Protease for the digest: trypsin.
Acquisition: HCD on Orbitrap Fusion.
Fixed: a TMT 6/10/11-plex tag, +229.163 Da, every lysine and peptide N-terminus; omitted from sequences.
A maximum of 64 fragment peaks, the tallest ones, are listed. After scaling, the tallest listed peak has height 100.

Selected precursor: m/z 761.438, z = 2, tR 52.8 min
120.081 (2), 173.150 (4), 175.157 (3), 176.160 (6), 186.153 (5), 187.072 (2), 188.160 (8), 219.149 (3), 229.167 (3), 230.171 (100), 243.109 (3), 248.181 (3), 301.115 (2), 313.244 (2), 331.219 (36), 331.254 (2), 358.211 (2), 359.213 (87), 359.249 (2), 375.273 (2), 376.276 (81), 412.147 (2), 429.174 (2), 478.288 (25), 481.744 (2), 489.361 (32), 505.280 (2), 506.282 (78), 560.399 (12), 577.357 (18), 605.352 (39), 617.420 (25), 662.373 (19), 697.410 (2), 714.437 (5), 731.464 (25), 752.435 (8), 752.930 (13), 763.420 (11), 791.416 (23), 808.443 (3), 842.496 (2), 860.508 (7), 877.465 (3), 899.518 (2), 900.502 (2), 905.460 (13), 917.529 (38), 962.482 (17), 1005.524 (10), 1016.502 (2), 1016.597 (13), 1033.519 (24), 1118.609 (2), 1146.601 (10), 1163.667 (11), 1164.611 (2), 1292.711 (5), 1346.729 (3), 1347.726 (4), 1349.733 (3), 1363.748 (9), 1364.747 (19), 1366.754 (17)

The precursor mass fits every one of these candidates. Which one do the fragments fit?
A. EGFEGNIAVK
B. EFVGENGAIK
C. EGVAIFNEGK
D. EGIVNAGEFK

Answer: B (EFVGENGAIK). How many b and y ions match? 4 for A, 18 for B, 4 for C and 4 for D.

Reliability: 0.99
Assignments: 120.081 immonium F | 187.072 GE internal | 230.171 whole tag | 243.109 NGA internal | 301.115 GEN internal | 331.219 a1 | 359.213 b1 | 359.249 y1-NH3 | 376.276 y1 | 478.288 a2 | 489.361 y2 | 506.282 b2 | 560.399 y3 | 577.357 a3 | 605.352 b3 | 617.420 y4 | 662.373 b4 | 714.437 y5-NH3 | 731.464 y5 | 752.435 prec-H2O^2 | 752.930 prec-NH3^2 | 763.420 a5 | 791.416 b5 | 842.496 y6-H2O | 860.508 y6 | 877.465 a6 | 899.518 y7-H2O | 900.502 y7-NH3 | 905.460 b6 | 917.529 y7 | 962.482 b7 | 1005.524 a8 | 1016.597 y8 | 1033.519 b8 | 1118.609 a9 | 1146.601 b9 | 1163.667 y9